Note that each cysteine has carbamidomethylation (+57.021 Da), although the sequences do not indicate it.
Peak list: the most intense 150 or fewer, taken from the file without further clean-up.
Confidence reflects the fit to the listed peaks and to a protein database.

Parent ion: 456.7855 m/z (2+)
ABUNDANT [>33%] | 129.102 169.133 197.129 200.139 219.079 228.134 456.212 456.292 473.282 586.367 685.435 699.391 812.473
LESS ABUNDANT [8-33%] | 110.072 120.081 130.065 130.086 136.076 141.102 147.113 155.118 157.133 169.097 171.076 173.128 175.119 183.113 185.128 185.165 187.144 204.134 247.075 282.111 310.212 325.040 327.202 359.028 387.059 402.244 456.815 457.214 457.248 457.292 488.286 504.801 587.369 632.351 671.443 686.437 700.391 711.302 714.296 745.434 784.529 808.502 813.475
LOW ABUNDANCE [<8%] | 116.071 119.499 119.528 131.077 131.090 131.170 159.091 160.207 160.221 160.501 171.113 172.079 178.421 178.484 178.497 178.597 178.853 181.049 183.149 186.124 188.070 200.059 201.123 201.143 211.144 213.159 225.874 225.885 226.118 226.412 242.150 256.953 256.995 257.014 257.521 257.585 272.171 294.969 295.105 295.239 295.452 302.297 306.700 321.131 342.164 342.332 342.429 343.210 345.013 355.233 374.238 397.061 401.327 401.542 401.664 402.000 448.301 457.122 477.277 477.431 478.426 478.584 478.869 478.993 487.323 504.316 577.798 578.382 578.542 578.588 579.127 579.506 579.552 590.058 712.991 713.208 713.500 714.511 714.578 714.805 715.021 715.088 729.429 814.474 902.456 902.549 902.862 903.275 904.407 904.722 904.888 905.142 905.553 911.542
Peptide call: NIVLAGIGR 0.95
Molecular formula: C40H73N13O11; Calculated mass: 911.5553 Da; Error: +1.3 ppm; Matched intensity: 21%; Bond coverage: 5 of 8; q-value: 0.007; Source protein: SMT3/SUMO-activating complex, AOS1/RAD31 component (A0A0F7SGD7)
Labelled peaks: 175.119 y1 | 200.139 a2 | 201.143 a2 M+1 | 228.134 b2 | 242.150 int LAG | 327.202 b3 | 355.233 int LAGI | 402.244 y4 | 473.282 y5 | 586.367 y6 | 587.369 y6 M+1 | 685.435 y7 | 686.437 y7 M+1

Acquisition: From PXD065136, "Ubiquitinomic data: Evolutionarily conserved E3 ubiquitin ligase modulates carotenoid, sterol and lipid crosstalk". Sampled organism(s): Phaffia rhodozyma. The sample: strain: CBS 6938; genotype: wild type; material: cells; time: 12 h culture; extract: K-ε-GG ubiquitin remnant peptide enrichment. Enzyme used for proteolysis: trypsin. Mass spectrometer: Q Exactive HF-X. Fragmentation method: HCD.